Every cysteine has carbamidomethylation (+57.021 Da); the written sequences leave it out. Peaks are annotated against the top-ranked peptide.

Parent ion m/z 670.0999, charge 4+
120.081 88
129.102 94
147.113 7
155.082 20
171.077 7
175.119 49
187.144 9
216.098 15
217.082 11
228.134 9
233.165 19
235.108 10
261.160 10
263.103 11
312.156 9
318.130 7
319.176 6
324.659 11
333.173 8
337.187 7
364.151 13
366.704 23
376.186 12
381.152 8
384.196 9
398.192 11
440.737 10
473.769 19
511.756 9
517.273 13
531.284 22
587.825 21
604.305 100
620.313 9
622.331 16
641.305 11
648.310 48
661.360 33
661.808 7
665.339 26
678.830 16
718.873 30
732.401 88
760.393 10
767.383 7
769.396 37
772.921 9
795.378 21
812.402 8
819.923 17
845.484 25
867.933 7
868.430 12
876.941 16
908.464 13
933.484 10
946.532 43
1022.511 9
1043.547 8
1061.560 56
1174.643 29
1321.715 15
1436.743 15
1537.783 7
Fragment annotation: y1 +R at 175.119, y4 +NLD at 517.273, y5 +S at 604.305, y6 +K at 732.401, y6++ at 366.704, y7 +I at 845.484, y8 +T at 946.532, y8++ at 473.769, y9 +D at 1061.560, y9++ at 531.284, y10 +L at 1174.643, y10++ at 587.825, y11 +F at 1321.715, y11++ at 661.360, y12 +D at 1436.743, y12++ at 718.873, y13 +T at 1537.783, y13++ at 769.396, y14++ +T at 819.923, y15++ +N at 876.941, y16++ +L at 933.484, b5 at 665.339, b5++ at 333.173, b6 +F at 812.402, b11++ at 678.830, y9-H2O at 1043.547, y15-H2O++ at 867.933, y15-NH3++ at 868.430, b5-NH3 at 648.310, b5-NH3++ at 324.659, b6-NH3 at 795.378, b6-NH3++ at 398.192, b7-NH3 at 908.464, b8-NH3 at 1022.511, b8-NH3++ at 511.756, internal NT at 216.098, internal TD at 217.082, internal LN at 228.134, internal FL-CO at 233.165, internal DF-CO at 235.108, internal FL at 261.160, internal DF at 263.103, internal TTD at 318.130, internal TDF at 364.151, internal DFL at 376.186, internal NEH at 381.152, imm(F) at 120.081
Putative IDs:
  [Carbamyl]-KLNEHFLNTTDFLDTIKSNLDR (confident, 99%)
Elemental formula: C117H185N33O39
Monoisotopic mass: 2676.3507 Da
Share of listed intensity explained: 81%
Source protein: Isocitrate dehydrogenase [NADP], mitochondrial (IDH2, P48735)

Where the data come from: The sample was taken from Homo sapiens. Recorded for this sample: clinical group: histologically normal; time: adult; material: natural killer cells; extract: basic reversed-phase peptide fractionation; method: basic reversed-phase fractionation, LTQ Orbitrap Elite; fraction: 14. Fragmented by HCD.